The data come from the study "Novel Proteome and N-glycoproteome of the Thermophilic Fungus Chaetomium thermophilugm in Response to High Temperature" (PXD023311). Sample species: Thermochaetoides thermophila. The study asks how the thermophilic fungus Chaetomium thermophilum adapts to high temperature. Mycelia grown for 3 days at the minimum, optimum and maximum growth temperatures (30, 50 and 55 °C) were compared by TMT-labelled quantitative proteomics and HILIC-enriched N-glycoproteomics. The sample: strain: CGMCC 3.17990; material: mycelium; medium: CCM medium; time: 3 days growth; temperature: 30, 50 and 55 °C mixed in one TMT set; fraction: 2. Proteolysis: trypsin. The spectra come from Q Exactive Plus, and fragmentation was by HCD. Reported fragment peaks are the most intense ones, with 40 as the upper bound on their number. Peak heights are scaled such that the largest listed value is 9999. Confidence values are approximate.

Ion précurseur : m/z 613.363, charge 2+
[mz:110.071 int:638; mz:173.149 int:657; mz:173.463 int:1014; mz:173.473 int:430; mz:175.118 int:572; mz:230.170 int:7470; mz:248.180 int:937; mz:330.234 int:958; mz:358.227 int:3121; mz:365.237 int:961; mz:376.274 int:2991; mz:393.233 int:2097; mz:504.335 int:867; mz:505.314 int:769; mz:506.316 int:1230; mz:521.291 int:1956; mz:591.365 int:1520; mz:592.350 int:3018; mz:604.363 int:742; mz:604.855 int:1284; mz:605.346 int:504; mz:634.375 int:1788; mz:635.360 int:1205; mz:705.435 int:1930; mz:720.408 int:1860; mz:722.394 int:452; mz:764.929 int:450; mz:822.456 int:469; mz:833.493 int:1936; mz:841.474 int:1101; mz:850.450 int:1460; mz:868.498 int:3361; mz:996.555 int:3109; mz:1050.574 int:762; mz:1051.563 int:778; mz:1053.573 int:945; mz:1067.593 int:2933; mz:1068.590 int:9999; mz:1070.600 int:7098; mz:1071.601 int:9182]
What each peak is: 230.170 tag ion, 376.274 y1, 393.233 b1, 833.493 y6, 720.408 y5, 591.365 y4, 850.450 b6, 604.855 p-NH3^2, 506.316 b2, 635.360 b3, 365.237 a1, 504.335 y3, 604.363 p-H2O^2, 822.456 a6, 722.394 b4
Suggested sequence: (+229.16)-YIESGAK(+229.16), very likely, 95%
PTMs: a TMT 6/10/11-plex tag on the N-terminus and a TMT 6/10/11-plex tag on K7
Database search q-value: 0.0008
Protein: Dtdp-4-dehydrorhamnose reductase-like protein (CTHT_0028600, G0S7S0)
Protein positions: 230-236
Species: Chaetomium thermophilum